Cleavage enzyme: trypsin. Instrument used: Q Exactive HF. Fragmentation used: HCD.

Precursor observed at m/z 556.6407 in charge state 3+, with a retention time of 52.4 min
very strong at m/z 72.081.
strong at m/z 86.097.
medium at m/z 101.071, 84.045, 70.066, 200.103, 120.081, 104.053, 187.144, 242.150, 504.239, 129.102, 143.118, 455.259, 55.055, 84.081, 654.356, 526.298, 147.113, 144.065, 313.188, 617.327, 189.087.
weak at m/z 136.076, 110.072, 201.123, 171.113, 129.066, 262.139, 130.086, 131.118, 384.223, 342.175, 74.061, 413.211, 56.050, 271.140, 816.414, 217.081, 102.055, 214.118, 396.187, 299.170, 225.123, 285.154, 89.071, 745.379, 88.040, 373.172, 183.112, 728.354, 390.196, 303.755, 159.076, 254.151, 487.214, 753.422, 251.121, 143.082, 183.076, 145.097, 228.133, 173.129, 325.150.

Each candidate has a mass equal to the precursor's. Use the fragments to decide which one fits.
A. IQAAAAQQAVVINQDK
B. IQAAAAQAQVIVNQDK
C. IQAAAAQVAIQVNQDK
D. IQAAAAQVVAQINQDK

D
Matches (b and y ions) = 12 for A, 11 for B, 12 for C and 15 for D.

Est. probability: 99%
Annotation:
| m/z | ion |
|---|---|
| 72.081 | V immonium |
| 74.061 | y1^2 |
| 84.045 | Q-NH3 immonium |
| 84.081 | K-NH3 immonium |
| 86.097 | L/I immonium |
| 88.040 | D immonium |
| 101.071 | Q immonium |
| 129.102 | y1-H2O |
| 130.086 | y1-NH3 |
| 143.082 | int. AA |
| 143.118 | int. VA-CO |
| 147.113 | y1 |
| 171.113 | int. VA |
| 200.103 | int. QA |
| 214.118 | int. AAA |
| 225.123 | b2-NH3 |
| 228.133 | int. QV |
| 242.150 | b2 |
| 262.139 | y2 |
| 271.140 | int. QAA |
| 285.154 | int. AAAA |
| 299.170 | int. AQV |
| 313.188 | b3 |
| 342.175 | int. QAAA |
| 373.172 | y3-NH3 |
| 384.223 | b4 |
| 390.196 | y3 |
| 455.259 | b5 |
| 487.214 | y4-NH3 |
| 504.239 | y4 |
| 526.298 | b6 |
| 617.327 | y5 |
| 654.356 | b7 |
| 728.354 | y6-NH3 |
| 745.379 | y6 |
| 753.422 | b8 |
| 816.414 | y7 |